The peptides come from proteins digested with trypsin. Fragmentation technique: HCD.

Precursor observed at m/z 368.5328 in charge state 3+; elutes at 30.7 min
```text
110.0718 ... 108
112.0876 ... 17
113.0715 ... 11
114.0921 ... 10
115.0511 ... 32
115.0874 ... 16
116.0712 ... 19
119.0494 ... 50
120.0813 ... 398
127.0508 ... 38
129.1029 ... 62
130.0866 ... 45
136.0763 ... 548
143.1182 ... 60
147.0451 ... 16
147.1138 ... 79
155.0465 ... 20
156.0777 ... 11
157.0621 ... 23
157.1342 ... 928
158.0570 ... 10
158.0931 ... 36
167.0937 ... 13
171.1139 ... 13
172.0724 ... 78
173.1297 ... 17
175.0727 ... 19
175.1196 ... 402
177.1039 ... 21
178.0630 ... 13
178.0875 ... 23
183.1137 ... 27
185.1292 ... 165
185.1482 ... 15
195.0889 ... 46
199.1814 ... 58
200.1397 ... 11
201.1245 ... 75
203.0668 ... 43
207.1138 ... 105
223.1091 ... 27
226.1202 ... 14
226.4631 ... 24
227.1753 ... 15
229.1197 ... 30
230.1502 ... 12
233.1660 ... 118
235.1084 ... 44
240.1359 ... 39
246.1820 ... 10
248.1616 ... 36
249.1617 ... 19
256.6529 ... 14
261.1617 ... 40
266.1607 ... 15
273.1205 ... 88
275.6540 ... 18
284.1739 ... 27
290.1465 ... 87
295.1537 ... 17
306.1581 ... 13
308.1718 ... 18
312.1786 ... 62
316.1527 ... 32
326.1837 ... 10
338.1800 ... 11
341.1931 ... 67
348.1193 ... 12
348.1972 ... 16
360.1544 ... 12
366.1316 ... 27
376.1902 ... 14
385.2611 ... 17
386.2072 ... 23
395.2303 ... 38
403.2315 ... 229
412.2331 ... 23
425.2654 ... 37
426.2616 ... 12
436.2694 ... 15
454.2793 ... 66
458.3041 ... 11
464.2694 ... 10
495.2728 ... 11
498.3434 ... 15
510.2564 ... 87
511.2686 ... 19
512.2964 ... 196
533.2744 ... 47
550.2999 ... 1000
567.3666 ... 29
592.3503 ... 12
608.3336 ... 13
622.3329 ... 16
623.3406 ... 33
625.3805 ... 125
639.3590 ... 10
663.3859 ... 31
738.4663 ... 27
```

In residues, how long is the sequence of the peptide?
Residue count: 9.

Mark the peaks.
  175.1196 y1
  312.1786 y2
  425.2654 y3
  512.2964 y4
  256.6529 y4^2+
  625.3805 y5
  738.4663 y6
  366.1316 b3
  158.0931 y1-17
  295.1537 y2-17
  495.2728 y4-17
  348.1193 b3-18
  223.1091 a2
  316.1527 int. SDL
  110.0718 immonium H
  112.0876 immonium R-17
  136.0763 immonium Y

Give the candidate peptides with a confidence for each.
{"YSDLLSLHR": 0.99}

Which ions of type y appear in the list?
y1, y2, y3, y4, y5 and y6.

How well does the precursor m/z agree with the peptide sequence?
Expected m/z 368.5330; deviation -0.5 ppm.

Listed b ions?
b3.